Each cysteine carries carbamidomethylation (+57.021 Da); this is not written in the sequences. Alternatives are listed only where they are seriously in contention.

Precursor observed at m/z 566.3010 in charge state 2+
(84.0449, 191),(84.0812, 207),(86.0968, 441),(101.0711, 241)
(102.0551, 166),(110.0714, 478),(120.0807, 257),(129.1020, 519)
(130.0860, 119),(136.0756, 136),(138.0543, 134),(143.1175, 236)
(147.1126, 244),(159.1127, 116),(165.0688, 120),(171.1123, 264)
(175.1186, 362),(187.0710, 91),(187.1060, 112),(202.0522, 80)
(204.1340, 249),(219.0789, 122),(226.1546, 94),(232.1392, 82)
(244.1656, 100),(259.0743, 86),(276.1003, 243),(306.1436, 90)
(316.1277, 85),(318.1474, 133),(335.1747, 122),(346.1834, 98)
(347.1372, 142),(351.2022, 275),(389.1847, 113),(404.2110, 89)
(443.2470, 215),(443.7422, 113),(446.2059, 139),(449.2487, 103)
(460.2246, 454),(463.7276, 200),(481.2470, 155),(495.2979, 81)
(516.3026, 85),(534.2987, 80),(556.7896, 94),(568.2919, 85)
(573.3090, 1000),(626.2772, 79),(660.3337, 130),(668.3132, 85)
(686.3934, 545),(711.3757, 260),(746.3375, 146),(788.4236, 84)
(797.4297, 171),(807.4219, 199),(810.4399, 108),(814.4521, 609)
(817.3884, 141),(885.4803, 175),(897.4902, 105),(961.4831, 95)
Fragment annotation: 175.12 -> y1 | 232.14 -> y2 | 346.18 -> y3 | 460.22 -> y4 | 573.31 -> y5 | 686.39 -> y6 | 814.45 -> y7 | 961.48 -> y8 | 481.25 -> y8 2+ | 171.11 -> b2 | 318.15 -> b3 | 446.21 -> b4 | 797.43 -> y7-NH3 | 897.49 -> y8-CH4SO | 449.25 -> y8-CH4SO 2+ | 143.12 -> a2 | 534.30 -> precursor-CH4SO 2+ | 347.14 -> int(AM[+15.9949]Q) | 389.18 -> int(M[+15.9949]QI) | 84.04 -> immonium Q-NH3 | 86.10 -> immonium L/I | 101.07 -> immonium Q
Proposed sequence: VAM[+15.9949]QILNNGR
Confidence: 99%
PTMs: oxidation on M3
Monoisotopic mass: 1130.5866 Da
Matched intensity: 47%
Bonds covered: 8 of 9
Organism: Nasonia vitripennis
Observed mass: 1130.587 Da

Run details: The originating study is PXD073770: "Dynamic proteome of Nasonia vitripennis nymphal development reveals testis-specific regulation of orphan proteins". In terms of species, the sample is from Nasonia vitripennis. The protease here was trypsin. Instrument of acquisition: Q Exactive HF.